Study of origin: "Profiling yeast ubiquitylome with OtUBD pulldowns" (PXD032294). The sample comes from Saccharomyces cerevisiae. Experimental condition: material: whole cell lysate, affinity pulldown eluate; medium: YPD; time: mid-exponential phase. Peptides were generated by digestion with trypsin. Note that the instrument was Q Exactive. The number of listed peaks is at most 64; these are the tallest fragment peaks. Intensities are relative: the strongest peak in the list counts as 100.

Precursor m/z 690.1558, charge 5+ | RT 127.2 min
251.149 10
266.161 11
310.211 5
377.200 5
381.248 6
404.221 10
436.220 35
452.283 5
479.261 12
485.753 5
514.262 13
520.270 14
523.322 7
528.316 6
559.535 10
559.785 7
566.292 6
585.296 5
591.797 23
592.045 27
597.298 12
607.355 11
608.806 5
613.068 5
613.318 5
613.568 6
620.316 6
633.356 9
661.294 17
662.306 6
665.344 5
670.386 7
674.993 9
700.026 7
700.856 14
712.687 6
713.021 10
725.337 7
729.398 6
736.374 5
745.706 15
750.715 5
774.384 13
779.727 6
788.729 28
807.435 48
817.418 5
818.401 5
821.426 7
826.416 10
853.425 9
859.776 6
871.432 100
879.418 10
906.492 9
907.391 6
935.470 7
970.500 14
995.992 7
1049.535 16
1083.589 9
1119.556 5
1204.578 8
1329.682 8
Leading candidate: DLLHKPEYYGIKPEWIDHEIVPIM[+15.9949]HTEK, probability 99%
Modifications: oxidation on M24 | Elemental formula: C160H240N38O45S | Monoisotopic mass: 3445.7380 Da | Species: Saccharomyces cerevisiae
Marked peaks:
ion	m/z
internal LH	251.149
internal HK	266.161
internal IVP	310.211
y3	377.200
y7-CH4SO^2	404.221
y7^2	436.220
b4	479.261
y8^2	485.753
y4	514.262
y5-CH4SO	597.298
b5	607.355
b10^2	608.806
y5	661.294
b11^2	665.344
b17^3	700.026
b12^2	729.398
b18^3	745.706
y6	774.384
b19^3	788.729
y7-CH4SO	807.435
b20^3	826.416
y7-H2O	853.425
y7	871.432
b15^2	935.470
y8	970.500
b17^2	1049.535
y9	1083.589
b11	1329.682
Looks chimeric with: AAPVLAFPVDGPNSTIGGASTK (3+, m/z 690.70): b5 452.283, y6 520.270, b6 523.322, y7 633.356, b7 670.386, y13 1204.578